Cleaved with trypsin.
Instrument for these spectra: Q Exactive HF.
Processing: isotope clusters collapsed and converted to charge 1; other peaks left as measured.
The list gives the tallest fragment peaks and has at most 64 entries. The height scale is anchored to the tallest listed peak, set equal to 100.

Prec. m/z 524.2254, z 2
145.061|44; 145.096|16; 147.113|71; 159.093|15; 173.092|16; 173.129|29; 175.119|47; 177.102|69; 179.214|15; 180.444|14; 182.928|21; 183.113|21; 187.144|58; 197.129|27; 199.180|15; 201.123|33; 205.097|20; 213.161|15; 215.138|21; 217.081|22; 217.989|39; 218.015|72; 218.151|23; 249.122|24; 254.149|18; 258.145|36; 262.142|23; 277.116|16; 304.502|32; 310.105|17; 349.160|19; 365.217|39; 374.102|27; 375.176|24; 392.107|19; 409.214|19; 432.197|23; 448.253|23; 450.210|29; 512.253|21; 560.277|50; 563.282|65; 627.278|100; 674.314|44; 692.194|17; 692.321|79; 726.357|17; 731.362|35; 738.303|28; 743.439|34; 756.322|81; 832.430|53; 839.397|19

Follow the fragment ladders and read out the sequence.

Neutral mass 1046.436 Da (precursor m/z 524.2254, 2+).

y series | from C-terminus | start H2O + H+ (19.018):
y1 147.113: +128.095 = K
y2 218.151: +71.038 = A
y3 365.217: +147.066 = F
y4 512.253: +147.036 = M(+15.99)
y5 627.278: +115.025 = D
y6 756.322: +129.044 = E
Last y ion to whole peptide (MH+): 291.12 = possibly Q + Y

These steps get as far as [291.12]EDM(ox)FAK, leaving the gaps open.

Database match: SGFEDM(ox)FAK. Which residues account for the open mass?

291.12 Da is SGF, whose residues add up to 291.122.
The whole peptide comes to 1046.438 Da, against 1046.436 measured.

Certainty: 99%
Annotated peaks: 145.061: b2 | 147.113: y1 | 201.123: y2-NH3 | 218.151: y2 | 365.217: y3 | 448.253: y4-CH4SO | 512.253: y4 | 563.282: y5-CH4SO | 627.278: y5 | 692.321: y6-CH4SO | 738.303: y6-H2O | 756.322: y6 | 839.397: y7-CH4SO